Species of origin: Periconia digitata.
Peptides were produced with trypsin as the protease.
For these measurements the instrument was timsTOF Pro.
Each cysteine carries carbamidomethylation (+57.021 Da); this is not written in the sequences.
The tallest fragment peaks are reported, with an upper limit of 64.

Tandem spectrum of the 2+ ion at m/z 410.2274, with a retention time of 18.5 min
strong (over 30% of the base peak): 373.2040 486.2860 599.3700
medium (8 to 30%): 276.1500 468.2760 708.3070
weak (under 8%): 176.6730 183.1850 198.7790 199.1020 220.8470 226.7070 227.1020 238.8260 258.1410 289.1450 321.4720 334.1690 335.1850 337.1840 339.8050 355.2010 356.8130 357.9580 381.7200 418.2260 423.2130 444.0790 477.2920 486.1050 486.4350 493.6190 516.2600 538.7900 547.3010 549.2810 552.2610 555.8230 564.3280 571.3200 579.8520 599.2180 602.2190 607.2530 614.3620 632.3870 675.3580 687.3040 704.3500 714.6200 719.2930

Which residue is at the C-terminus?
K (lysine).

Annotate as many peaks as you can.
276.1500 [y2 +EK]; 373.2040 [y3 +P]; 486.2860 [y4 +L]; 599.3700 [y5 +L]; 381.7200 [y6^2 +Y]; 334.1690 [b3 +GYL]; 258.1410 [y2-18]; 468.2760 [y4-18]; 227.1020 [int. PE]

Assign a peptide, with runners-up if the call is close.
  GYLLPEK (99%)

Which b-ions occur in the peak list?
b3.

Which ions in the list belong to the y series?
y2, y3, y4, y5 and y6.

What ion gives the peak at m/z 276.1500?
Assignment for m/z 276.1500: y2, i.e. the last 2 residues (EK), charge 1+.